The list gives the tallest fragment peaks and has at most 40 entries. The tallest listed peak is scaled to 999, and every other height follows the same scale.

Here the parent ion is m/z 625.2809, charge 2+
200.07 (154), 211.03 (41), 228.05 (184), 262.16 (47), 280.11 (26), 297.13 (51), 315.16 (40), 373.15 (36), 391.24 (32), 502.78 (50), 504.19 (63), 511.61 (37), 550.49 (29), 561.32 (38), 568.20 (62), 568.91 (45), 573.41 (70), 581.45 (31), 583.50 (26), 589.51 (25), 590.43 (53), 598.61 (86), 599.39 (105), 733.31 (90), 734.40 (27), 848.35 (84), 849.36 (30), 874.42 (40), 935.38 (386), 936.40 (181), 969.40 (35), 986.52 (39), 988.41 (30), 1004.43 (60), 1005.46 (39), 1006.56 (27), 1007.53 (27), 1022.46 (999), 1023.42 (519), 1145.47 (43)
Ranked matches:
  NLSSDNDLEDK (confidence 0.99)
Mods: none | Theoretical neutral mass: 1248.5470 Da | Mass error: +0.2 ppm | Bond coverage: 8 of 10 | From protein: Protein GrpE (grpE, Q602D9) | Protein positions: 17-27 | Organism: Mesomycoplasma hyopneumoniae | Peptide ends: one end was not made by the enzyme
Peak annotations:
200.07 154 a2
211.03 41 b2-NH3
228.05 184 b2
262.16 47 y2
280.11 26 ?
297.13 51 b3-H2O
315.16 40 b3
373.15 36 y3-H2O
391.24 32 y3
502.78 50 ?
504.19 63 y4
511.61 37 y9^2
550.49 29 ?
561.32 38 ?
568.20 62 y10^2
568.91 45 ?
573.41 70 ?
581.45 31 ?
583.50 26 ?
589.51 25 ?
590.43 53 ?
598.61 86 ?
599.39 105 ?
733.31 90 y6
734.40 27 y6 isotope
848.35 84 y7
849.36 30 y7 isotope
874.42 40 ?
935.38 386 y8
936.40 181 y8 isotope
969.40 35 ?
986.52 39 ?
988.41 30 b9
1004.43 60 y9-H2O
1005.46 39 ?
1006.56 27 ?
1007.53 27 ?
1022.46 999 y9
1023.42 519 y9 isotope
1145.47 43 ?

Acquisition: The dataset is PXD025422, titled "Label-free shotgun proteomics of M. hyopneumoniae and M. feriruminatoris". The study covers Mesomycoplasma hyopneumoniae 232 and Mycoplasma feriruminatoris. Conditions of this sample: strain: 232; material: cells; medium: Hayflick medium without glucose with 0.5% sodium pyruvate; time: 48 h growth. Digestion was done with trypsin. Fragment spectra were generated by CID and measured on LTQ Orbitrap Velos. The fragment scans are low resolution (about ±0.5 m/z).